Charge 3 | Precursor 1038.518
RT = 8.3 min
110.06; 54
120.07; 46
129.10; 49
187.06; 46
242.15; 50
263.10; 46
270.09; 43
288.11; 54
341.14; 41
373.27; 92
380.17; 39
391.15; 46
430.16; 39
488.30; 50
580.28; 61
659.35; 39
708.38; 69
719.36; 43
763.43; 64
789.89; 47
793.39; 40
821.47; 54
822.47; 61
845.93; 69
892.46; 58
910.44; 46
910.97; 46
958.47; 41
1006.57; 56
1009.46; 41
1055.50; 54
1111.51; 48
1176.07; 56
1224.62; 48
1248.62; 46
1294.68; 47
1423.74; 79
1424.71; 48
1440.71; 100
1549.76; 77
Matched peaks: [(488.30, "y4"), (763.43, "y7 +GAF"), (892.46, "y8 +E"), (1294.68, "y12"), (1423.74, "y13 +E"), (708.38, "b7"), (821.47, "b8 +I"), (1440.71, "b14"), (845.93, "b16^2 +HL"), (910.44, "b17^2 +E"), (1176.07, "b22^2")]
Top hit: KGVSAHQITTGEAC[Carbamidomethyl]HLEASMIEGAFDLLK, probable, 90%
Modifications: carbamidomethylation on C14
Molecular formula: C134H217N37O44S2
Theoretical neutral mass: 3112.5322 Da
Bonds covered: 8 of 28
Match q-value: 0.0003
Protein match: Hydrogenase/urease maturation factor HypB (hypB, O25560)
Residues: 93-121
Protein's organism: Helicobacter pylori
Measured neutral mass: 3112.532 Da

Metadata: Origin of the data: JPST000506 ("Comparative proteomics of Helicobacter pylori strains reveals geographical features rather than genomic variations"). Conditions of this sample: organism: Helicobacter pylori. For digestion, trypsin was used.